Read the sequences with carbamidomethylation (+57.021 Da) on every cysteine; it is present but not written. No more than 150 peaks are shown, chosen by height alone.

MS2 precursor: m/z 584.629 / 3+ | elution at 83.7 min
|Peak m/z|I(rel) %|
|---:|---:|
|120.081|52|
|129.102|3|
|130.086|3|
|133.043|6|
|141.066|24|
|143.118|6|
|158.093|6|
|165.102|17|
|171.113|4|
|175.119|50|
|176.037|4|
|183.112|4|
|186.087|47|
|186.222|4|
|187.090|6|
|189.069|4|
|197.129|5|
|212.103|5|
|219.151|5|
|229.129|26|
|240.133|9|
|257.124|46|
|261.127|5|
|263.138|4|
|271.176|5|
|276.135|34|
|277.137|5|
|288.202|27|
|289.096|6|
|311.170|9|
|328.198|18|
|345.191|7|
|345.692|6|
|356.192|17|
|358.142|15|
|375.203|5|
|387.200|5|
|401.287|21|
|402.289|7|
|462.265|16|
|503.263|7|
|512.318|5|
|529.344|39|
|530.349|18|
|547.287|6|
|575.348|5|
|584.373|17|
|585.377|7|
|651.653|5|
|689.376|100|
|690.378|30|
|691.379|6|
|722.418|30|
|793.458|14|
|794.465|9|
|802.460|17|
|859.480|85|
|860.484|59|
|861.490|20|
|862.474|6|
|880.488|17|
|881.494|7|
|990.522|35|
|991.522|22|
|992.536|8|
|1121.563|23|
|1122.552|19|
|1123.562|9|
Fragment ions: {"175.119": "y1", "288.202": "y2", "401.287": "y3", "529.344": "y4", "689.376": "y5", "345.191": "y5^2", "802.460": "y6", "859.480": "y7", "990.522": "y8", "1121.563": "y9", "186.087": "b3", "257.124": "b4", "356.192": "b5", "503.263": "b6", "271.176": "y2-NH3", "512.318": "y4-NH3", "158.093": "a3", "229.129": "a4", "328.198": "a5", "143.118": "int AV-CO", "171.113": "int AV", "189.069": "int MG", "276.135": "int FQ", "289.096": "int CQ", "375.203": "int VFQ", "120.081": "imm. F", "133.043": "imm. C(cam)", "187.090": "b3+i", "277.137": "int FQ+i", "345.692": "y5^2+i", "402.289": "y3+i", "530.349": "y4+i", "690.378": "y5+i", "691.379": "y5+2i", "860.484": "y7+i", "861.490": "y7+2i", "991.522": "y8+i", "992.536": "y8+2i", "1122.552": "y9+i", "1123.562": "y9+2i"}
Top candidate: GGAAVFQMMGLCQILR
Confidence in the match: 99%
Explained intensity: 78%; Bonds covered: 13 of 15; Neutral mass: 1750.865 Da; Order not shown by the fragments: G1-A3

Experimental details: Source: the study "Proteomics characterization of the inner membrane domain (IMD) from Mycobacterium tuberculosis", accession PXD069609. Sample species: Mycobacterium tuberculosis TBR27. Membrane fractions pelleted, SDS-PAGE short run, in-gel trypsin digestion; nanoLC on C18 column, 150 min gradient, Q Exactive DDA, HCD. Experimental condition: material: inner membrane domain fraction; medium: Middlebrook 7H9 with OADC. The proteins underwent trypsin digestion. The experiment used Q Exactive as its mass spectrometer.